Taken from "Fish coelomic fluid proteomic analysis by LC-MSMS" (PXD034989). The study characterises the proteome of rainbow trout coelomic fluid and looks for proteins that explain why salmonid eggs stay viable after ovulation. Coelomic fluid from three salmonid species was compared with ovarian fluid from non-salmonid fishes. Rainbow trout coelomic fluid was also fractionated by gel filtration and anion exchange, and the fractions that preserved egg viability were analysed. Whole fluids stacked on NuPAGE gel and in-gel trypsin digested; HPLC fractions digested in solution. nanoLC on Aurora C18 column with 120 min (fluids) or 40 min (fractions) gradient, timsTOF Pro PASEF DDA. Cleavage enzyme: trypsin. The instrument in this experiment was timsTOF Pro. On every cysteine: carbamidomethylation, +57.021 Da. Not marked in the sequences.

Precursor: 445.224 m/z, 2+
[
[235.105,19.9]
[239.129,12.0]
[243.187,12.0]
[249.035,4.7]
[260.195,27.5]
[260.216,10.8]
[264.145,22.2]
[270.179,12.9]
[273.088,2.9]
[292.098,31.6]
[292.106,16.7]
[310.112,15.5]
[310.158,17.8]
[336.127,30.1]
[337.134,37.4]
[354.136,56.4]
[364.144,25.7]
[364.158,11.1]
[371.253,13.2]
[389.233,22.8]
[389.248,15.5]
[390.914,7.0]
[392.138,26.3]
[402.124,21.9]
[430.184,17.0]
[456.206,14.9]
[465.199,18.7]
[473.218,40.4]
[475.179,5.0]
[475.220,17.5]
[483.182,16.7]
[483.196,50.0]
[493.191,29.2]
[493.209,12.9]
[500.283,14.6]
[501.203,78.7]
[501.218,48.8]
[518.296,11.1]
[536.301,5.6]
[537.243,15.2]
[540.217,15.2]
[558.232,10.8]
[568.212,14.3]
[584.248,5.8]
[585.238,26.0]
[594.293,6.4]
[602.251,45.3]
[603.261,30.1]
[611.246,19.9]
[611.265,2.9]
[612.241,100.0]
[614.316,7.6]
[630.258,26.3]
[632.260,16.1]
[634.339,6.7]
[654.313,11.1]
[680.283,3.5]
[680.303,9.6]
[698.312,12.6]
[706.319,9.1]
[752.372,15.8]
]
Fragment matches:
mz,ion
260.20,y(2) +LK
389.23,y(3) +E
536.30,y(4) +F
752.37,y(6) +TD
354.14,b(3) +HTD
501.20,b(4) +F
518.30,y(4)-H2O
336.13,b(3)-H2O
483.20,b(4)-H2O
612.24,b(5)-H2O
364.14,internal-TDF
392.14,internal-DFE
Proposed peptide: HTDFELK (prob. 0.75)